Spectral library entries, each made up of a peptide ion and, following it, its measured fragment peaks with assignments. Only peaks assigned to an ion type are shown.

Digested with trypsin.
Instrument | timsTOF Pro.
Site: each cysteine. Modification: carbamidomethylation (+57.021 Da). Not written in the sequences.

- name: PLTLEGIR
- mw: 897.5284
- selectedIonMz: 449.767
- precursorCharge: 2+
| m/z | INTENSITY | ion |
| ----- | ----- | ----- |
| 457.267 | 3 | int LTLE |
| 474.260 | 22 | y_4 |
| 570.315 | 8 | y_5-NH3 |
| 587.347 | 4 | y_5 |
| 688.390 | 100 | y_6 |
| 783.459 | 8 | y_7-H2O |
| 801.493 | 8 | y_7 |
Estimated confidence: 0.98